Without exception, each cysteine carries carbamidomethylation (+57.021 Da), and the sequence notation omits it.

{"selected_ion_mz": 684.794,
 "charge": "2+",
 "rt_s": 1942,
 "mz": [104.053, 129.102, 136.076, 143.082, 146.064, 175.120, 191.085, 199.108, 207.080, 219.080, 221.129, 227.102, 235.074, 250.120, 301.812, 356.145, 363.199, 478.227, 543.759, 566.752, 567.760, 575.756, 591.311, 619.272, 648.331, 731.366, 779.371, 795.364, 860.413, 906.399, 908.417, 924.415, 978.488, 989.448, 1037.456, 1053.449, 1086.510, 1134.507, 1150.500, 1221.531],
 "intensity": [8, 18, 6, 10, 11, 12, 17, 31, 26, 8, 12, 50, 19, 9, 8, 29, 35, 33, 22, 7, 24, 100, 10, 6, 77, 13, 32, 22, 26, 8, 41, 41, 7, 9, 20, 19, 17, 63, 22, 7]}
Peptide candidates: {"MSPEEM[+15.9949]GIDTSR": "95%", "M[+15.9949]SPEEMGIDTSR": "5%"}
Chemical formula: C53H89N15O23S2
Calculated mass: 1367.5697 Da
Bond coverage: 10 of 11
Precursor neutral mass: 1367.573 Da
Ions assigned for the leading candidate:
104.053,immonium M
175.120,y1
191.085,a2
199.108,internal-PE-CO
219.080,b2
227.102,internal-PE
356.145,internal-PEE
363.199,y3
478.227,y4
543.759,y10-CH4SO++
566.752,y10-H2O++
575.756,y10++
591.311,y5
619.272,y11++
648.331,y6
731.366,y7-CH4SO
795.364,y7
860.413,y8-CH4SO
906.399,y8-H2O
924.415,y8
989.448,y9-CH4SO
1053.449,y9
1086.510,y10-CH4SO
1150.500,y10

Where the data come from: Origin (species): Sordaria macrospora. Experimental condition: strain: R19027 (wild type); genotype: wild type; genome: PRJNA391581; material: mycelium; time: 7 days; medium: BMM liquid medium; method: trypsin digestion, pH 8. The sample was digested using trypsin.